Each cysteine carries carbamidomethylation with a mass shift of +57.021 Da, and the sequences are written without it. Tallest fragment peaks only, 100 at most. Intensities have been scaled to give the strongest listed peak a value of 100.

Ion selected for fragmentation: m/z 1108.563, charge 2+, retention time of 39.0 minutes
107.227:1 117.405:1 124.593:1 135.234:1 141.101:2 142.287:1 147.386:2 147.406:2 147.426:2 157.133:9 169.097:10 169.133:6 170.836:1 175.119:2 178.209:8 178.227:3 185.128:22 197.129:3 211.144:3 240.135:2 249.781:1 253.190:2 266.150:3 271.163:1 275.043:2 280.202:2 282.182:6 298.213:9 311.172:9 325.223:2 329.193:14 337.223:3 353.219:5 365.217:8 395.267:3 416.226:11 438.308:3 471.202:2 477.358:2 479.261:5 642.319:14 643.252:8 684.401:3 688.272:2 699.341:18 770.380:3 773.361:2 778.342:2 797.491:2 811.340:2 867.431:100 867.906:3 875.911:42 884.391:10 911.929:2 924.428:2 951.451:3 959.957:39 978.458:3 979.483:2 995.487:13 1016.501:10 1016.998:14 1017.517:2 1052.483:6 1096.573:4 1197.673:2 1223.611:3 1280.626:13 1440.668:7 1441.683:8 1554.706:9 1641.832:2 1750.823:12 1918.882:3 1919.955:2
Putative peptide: ALLPAPVNCGDLQPAGPESPGR (confidence 0.99)
PTMs: only the fixed ones
Molecular formula: C95H154N28O31S
Calculated monoisotopic mass: 2215.1056 Da
Matched intensity: 82%
Bonds covered: 16 of 21
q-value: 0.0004
Ion assignments: 867.431 [y9], 875.911 [y17^2], 959.957 [y19^2], 185.128 [b2], 699.341 [y7], 1016.998 [y20^2 isotope], 329.193 [y3], 642.319 [y6], 995.487 [y10], 1280.626 [y13], 1750.823 [y17], 416.226 [y4], 169.097 [int PA], 1016.501 [y20^2], 1554.706 [y15], 298.213 [b3], 157.133 [a2], 311.172 [int PVN], 365.217 [int PAPV], 1441.683 [y14 isotope], 643.252 [int PVNCGD], 1440.668 [y14], 169.133 [int PV-CO], 282.182 [int LPA], 479.261 [int PAPVN], 266.150 [int PAP], 395.267 [b4], 1223.611 [y12], 978.458 [y10-NH3], 951.451 [y19-NH3^2], 197.129 [int PV], 211.144 [int LP], 770.380 [y8], 141.101 [int PA-CO], 471.202 [int PVNC], 1017.517 [y20^2 2nd isotope], 280.202 [b3-H2O], 175.119 [y1]

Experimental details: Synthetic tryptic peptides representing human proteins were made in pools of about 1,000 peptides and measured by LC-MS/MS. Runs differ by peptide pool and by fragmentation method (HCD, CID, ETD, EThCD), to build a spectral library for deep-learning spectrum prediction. Instrument used: Orbitrap Fusion ETD. Fragmentation used: HCD. The peptides are synthetic standards.